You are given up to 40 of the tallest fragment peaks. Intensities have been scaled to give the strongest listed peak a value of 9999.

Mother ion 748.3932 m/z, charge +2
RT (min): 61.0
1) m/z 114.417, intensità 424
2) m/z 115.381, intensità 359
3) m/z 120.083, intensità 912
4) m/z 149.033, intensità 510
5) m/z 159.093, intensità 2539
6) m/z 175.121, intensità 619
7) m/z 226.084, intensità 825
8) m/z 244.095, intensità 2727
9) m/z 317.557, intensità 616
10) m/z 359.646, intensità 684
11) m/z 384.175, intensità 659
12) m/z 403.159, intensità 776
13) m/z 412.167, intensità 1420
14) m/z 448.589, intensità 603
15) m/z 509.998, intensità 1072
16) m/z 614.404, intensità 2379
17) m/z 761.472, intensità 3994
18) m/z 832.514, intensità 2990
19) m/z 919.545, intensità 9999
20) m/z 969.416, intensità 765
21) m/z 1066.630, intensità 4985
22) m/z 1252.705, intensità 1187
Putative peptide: ENWFSAFLNVLR (prob. 0.99)
Mods: none
Elemental formula: C71H102N18O18
Matched intensity: 72%
Cleavages seen: 6 of 11
From protein: Interferon-induced helicase C domain-containing protein 1 (IFIH1, Q9BYX4)
Residues the ladder does not order: E1-N2, W3-F4, L8-L11
Peak identities: imm F 120.083, imm W 159.093, y1 175.121, b2-H2O 226.084, b2 244.095, b3-H2O 412.167, y5 614.404, y6 761.472, y7 832.514, y8 919.545, y10 1252.705

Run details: The sample was obtained from Homo sapiens. Proteins were proteolysed with trypsin. Fragmentation method: HCD.